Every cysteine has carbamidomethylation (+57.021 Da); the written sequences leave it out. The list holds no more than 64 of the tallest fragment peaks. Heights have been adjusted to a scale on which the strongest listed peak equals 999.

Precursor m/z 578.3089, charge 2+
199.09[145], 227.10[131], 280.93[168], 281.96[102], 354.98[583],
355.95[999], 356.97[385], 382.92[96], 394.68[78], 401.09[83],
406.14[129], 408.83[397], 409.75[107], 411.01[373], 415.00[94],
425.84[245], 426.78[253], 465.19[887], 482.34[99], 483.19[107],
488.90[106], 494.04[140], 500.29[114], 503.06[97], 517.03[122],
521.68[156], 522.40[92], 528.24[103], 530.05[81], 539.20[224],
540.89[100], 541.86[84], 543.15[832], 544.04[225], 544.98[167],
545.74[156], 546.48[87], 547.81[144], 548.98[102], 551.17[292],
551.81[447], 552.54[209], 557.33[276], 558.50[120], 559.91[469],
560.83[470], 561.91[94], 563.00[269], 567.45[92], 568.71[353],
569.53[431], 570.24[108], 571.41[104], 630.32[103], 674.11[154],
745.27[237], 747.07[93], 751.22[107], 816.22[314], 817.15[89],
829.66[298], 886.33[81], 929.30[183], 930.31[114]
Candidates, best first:
1. IIIAAMHACR (99%)
PTMs: only the fixed ones | Chemical formula: C49H86N16O12S2 | Share of listed intensity explained: 31% | Backbone bonds with an ion: 7 of 9 | Precursor neutral mass: 1154.603 Da
Labelled peaks: a2 = 199.09, b2 = 227.10, y3 = 406.14, y7++ = 408.83, y8++ = 465.19, y9++ = 521.68, y4 = 543.15, y4 isotope = 544.04, precursor-H2O++ = 569.53, y5 = 674.11, y6 = 745.27, y7 = 816.22, y7 isotope = 817.15, y8 = 929.30, y8 isotope = 930.31

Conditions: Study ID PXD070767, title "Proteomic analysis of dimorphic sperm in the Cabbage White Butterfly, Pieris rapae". Taxon: Pieris rapae rapae. Sample conditions: health: wild-caught adult male. Proteolysis was carried out with trypsin. These are CID spectra acquired on Orbitrap Fusion Lumos. Fragment m/z values are accurate only to about 0.5.